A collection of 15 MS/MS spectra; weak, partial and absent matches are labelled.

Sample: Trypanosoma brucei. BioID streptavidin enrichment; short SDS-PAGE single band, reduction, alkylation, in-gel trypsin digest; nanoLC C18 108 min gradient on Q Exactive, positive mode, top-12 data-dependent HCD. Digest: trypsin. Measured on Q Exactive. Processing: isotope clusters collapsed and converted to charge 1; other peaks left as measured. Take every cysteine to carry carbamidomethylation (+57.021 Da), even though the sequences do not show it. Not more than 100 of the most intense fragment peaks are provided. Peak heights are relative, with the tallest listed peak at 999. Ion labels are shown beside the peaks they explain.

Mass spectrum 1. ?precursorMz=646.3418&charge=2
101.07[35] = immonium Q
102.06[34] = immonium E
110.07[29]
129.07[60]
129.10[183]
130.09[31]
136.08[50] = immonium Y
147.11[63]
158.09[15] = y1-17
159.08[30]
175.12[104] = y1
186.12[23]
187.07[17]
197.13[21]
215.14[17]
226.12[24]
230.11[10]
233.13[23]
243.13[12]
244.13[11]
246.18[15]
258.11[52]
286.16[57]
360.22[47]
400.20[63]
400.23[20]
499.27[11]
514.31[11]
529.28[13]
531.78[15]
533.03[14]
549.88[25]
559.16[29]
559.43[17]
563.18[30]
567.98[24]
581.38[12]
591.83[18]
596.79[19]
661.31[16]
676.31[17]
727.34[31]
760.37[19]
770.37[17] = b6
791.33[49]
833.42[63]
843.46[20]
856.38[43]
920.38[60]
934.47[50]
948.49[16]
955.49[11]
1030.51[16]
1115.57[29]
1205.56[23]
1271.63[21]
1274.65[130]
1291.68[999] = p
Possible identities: {"RLQENEALYR": 0.35, "something unlisted": 0.65}

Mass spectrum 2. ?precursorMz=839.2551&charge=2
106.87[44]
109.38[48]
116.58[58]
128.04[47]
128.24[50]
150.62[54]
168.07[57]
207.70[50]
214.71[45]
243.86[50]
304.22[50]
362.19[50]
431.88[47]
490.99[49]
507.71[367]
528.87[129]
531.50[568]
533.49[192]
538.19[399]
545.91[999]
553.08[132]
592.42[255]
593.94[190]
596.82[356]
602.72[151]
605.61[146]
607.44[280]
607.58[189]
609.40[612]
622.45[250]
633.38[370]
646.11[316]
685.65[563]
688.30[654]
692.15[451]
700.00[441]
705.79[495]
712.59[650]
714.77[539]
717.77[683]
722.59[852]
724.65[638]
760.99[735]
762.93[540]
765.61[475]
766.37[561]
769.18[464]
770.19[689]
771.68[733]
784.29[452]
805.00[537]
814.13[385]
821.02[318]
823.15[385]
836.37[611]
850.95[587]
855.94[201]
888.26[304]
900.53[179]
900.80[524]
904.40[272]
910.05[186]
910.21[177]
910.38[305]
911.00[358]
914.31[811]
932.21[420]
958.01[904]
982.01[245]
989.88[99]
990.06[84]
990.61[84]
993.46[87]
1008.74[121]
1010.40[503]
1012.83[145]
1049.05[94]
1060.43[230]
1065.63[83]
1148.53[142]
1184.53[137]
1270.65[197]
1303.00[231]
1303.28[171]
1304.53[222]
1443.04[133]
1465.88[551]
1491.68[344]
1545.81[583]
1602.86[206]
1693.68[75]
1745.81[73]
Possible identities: no peptide assigned

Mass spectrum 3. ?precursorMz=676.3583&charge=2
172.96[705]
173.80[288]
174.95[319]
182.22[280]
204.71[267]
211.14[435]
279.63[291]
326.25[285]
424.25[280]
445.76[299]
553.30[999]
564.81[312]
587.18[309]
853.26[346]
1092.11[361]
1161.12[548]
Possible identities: no reliable match

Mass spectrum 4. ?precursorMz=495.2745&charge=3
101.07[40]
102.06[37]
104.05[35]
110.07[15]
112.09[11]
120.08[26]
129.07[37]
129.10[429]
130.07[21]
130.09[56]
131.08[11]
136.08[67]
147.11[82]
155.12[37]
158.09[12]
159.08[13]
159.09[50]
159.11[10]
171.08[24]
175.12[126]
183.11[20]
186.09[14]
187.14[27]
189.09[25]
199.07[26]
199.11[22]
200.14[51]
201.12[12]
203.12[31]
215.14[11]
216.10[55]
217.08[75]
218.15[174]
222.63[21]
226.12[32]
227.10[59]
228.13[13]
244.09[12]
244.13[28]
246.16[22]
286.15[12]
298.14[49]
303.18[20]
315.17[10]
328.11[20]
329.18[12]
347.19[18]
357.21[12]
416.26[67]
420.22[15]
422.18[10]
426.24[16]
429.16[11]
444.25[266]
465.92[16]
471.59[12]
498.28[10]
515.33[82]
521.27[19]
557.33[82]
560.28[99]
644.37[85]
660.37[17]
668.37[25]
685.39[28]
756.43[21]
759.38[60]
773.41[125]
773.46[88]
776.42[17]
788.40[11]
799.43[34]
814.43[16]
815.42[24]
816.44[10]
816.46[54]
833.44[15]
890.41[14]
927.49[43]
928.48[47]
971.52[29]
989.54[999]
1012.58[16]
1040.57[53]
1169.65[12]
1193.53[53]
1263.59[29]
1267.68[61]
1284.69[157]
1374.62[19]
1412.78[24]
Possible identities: unidentified

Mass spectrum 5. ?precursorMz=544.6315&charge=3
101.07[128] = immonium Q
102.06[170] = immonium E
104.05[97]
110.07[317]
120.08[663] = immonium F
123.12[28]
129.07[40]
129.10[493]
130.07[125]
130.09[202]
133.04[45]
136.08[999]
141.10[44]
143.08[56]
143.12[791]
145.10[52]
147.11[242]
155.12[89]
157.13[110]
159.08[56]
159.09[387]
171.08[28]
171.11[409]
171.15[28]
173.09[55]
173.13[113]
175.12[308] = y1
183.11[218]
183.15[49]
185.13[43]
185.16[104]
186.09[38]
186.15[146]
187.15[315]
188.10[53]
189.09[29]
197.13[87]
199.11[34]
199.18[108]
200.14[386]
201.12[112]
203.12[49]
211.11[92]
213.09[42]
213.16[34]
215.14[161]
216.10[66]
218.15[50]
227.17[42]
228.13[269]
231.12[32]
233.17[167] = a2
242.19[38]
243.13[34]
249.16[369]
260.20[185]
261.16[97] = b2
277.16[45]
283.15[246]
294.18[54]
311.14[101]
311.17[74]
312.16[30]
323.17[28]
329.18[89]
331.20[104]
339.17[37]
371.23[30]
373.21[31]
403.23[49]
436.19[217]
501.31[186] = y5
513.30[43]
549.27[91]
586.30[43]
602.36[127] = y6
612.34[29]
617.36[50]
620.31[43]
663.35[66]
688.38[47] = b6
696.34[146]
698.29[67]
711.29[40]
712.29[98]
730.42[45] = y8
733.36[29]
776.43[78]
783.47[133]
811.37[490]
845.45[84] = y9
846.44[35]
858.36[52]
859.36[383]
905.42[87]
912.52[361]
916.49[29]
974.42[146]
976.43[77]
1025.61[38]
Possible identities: {"FIEVQAVDGATGAVVR": 0.40, "something unlisted": 0.60}

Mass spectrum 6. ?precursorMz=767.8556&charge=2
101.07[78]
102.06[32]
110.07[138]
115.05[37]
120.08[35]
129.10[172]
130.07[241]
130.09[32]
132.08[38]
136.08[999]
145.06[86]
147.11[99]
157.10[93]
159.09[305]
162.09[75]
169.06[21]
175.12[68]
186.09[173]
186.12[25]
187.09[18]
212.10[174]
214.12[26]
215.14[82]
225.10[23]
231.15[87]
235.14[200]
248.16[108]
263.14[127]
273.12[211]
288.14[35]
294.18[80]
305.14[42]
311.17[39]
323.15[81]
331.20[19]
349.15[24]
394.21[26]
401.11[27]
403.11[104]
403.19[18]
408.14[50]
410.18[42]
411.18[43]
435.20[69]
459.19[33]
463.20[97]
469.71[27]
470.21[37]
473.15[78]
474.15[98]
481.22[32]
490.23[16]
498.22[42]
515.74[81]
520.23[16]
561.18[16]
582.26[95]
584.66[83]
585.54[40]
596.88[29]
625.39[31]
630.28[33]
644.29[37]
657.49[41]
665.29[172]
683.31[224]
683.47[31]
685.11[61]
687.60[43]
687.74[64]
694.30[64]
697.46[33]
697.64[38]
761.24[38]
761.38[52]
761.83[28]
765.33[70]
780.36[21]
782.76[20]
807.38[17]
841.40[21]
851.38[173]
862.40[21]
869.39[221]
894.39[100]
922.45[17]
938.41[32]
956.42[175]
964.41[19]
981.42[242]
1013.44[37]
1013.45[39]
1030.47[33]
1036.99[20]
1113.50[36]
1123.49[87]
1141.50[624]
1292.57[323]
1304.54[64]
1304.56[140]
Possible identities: unidentified

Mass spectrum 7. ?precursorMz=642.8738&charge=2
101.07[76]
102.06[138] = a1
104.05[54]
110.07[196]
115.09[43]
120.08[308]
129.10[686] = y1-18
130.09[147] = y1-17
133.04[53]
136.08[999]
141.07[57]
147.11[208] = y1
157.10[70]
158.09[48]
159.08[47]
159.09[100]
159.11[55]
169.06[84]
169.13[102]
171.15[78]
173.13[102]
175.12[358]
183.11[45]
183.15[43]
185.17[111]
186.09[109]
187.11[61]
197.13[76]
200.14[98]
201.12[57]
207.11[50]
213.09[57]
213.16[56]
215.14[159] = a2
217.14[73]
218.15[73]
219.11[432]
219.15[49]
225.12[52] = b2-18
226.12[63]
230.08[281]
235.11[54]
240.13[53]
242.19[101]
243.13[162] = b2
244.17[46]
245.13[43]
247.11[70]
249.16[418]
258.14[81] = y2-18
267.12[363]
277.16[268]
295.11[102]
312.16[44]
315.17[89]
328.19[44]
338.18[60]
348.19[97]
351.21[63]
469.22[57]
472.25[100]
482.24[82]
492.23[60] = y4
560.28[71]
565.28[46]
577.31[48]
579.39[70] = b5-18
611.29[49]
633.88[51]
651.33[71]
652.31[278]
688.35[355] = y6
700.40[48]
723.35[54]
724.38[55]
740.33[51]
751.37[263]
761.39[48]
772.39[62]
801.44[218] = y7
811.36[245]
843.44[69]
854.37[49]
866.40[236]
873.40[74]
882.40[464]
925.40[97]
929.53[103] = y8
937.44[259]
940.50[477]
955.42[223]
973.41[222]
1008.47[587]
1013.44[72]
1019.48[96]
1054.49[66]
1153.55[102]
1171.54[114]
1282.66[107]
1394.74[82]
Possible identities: {"ELLKLPVSEEK": 0.90}
Formula: C58H101N13O19

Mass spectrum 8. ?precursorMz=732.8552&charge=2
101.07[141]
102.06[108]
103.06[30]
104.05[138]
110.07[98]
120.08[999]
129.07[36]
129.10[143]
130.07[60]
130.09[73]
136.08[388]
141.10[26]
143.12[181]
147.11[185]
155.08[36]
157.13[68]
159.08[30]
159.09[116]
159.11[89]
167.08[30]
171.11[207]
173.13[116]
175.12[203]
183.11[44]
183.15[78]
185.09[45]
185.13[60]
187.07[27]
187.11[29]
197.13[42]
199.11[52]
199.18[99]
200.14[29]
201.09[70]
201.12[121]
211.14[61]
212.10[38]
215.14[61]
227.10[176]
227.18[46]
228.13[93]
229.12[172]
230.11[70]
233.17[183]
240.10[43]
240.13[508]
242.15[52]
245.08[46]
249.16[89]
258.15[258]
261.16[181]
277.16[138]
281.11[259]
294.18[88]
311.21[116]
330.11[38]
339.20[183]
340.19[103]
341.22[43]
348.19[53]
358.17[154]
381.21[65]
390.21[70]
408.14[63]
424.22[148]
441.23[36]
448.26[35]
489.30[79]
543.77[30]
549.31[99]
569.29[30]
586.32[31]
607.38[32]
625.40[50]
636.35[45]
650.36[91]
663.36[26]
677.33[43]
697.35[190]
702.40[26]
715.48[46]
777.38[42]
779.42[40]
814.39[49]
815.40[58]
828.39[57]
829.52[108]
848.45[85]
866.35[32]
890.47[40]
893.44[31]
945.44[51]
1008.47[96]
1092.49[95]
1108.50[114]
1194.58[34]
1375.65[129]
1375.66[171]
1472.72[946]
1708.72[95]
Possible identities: not identified

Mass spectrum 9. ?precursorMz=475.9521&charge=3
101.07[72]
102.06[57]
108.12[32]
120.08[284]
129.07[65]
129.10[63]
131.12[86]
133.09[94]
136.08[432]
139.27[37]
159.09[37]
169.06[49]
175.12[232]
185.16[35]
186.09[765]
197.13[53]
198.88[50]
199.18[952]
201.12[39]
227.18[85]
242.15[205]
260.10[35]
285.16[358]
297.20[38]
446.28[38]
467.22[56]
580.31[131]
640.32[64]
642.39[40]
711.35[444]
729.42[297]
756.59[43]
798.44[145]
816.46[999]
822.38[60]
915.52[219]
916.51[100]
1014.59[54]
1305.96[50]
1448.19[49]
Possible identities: unidentified

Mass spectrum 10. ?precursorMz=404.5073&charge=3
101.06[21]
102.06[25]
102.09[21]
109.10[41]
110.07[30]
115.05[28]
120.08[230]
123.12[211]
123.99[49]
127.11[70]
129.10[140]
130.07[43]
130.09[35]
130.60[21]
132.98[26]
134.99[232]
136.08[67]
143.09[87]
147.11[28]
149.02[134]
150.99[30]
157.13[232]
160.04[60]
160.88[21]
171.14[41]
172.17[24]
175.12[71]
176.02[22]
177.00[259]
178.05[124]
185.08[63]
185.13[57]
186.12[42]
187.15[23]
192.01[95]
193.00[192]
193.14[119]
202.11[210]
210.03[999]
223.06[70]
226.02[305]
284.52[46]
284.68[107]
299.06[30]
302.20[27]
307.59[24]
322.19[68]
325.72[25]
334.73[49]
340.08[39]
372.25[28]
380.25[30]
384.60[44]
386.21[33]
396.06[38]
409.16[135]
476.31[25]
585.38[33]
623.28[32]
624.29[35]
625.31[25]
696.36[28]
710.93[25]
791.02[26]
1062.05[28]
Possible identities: none found

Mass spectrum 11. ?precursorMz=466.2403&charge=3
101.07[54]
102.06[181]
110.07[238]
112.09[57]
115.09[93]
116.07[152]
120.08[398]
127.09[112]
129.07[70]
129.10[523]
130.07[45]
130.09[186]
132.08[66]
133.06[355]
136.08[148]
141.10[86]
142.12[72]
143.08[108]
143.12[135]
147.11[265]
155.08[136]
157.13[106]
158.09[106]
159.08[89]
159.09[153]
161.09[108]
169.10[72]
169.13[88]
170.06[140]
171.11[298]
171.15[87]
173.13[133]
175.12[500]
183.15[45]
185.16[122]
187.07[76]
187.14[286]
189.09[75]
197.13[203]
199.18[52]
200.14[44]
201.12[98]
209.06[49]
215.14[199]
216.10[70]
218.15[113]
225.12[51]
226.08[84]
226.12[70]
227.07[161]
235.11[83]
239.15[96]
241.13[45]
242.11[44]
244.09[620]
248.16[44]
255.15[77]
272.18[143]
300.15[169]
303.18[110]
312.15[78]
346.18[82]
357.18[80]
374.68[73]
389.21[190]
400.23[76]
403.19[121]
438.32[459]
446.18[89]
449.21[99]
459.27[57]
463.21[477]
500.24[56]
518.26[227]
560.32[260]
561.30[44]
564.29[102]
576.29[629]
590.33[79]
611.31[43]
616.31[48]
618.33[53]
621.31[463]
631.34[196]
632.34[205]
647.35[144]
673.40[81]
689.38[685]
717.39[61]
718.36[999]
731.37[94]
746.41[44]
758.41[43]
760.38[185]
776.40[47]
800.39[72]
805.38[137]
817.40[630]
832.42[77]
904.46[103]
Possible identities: no confident match

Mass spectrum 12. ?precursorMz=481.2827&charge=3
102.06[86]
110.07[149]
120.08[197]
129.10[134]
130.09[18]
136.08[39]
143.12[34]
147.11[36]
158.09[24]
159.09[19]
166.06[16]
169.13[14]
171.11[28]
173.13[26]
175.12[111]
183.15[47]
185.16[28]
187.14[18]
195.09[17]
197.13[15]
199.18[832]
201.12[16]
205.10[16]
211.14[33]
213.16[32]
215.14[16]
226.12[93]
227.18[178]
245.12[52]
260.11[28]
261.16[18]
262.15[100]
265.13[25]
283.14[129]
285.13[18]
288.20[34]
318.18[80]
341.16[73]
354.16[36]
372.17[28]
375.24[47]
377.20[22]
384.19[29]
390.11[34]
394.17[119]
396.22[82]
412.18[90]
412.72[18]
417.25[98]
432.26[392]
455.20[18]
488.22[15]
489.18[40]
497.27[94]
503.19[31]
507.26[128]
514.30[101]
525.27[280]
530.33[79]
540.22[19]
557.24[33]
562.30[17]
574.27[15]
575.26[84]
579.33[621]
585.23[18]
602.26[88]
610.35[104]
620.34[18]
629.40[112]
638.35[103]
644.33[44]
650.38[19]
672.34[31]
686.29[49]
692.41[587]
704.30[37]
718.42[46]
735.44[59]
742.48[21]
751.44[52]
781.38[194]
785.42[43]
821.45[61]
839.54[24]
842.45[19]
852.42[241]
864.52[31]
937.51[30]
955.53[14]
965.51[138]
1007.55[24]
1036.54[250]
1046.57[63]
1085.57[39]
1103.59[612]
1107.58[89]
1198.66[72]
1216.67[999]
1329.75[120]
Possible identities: no reliable match

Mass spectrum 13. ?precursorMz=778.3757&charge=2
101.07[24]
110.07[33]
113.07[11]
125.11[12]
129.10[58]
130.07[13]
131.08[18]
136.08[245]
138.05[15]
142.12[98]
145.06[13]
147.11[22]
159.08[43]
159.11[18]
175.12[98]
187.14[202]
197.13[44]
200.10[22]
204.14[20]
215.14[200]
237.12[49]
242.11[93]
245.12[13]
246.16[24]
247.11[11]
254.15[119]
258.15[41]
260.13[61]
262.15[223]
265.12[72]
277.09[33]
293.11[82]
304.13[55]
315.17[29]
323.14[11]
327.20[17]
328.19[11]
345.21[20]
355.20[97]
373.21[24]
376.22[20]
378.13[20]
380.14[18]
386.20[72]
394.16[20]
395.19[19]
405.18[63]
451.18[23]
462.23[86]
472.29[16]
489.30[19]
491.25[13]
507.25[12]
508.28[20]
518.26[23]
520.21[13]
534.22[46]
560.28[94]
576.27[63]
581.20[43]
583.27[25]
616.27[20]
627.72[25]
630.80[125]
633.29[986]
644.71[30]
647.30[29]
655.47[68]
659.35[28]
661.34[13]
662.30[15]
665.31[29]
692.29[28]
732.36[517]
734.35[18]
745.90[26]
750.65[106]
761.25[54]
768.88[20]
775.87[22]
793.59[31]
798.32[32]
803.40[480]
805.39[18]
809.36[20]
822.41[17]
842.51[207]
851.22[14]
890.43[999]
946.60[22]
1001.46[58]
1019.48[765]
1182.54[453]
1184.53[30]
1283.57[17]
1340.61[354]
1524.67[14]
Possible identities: none found

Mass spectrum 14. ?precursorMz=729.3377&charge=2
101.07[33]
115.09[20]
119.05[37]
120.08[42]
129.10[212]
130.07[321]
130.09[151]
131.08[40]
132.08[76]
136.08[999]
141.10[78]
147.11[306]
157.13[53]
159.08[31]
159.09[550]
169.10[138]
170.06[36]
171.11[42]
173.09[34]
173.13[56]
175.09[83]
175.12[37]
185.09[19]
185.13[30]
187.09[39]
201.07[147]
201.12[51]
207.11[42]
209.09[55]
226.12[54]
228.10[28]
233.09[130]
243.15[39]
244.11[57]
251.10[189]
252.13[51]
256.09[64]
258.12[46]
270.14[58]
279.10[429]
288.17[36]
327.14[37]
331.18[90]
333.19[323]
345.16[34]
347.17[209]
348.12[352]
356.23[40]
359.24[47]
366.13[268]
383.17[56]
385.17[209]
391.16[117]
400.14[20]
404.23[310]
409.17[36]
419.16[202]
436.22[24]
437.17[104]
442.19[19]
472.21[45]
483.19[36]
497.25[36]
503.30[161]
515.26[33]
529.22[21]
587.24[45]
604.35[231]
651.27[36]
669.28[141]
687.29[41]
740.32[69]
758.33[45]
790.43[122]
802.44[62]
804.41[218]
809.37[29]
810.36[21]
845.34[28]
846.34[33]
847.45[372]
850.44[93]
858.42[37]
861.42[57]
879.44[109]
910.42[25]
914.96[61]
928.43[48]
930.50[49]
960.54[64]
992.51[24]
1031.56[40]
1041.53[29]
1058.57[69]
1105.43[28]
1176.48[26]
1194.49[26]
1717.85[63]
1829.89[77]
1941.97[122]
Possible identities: unknown

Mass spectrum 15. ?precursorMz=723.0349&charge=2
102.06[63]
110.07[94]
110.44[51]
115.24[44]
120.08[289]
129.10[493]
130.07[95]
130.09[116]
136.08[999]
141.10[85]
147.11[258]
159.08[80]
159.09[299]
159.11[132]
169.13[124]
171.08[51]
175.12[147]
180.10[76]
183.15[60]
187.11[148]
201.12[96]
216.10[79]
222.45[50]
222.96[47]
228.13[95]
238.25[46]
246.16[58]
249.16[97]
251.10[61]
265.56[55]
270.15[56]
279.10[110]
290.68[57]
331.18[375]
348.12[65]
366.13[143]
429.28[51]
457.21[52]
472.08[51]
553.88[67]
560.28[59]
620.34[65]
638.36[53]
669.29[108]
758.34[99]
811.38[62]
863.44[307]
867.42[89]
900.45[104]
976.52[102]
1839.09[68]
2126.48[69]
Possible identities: unassigned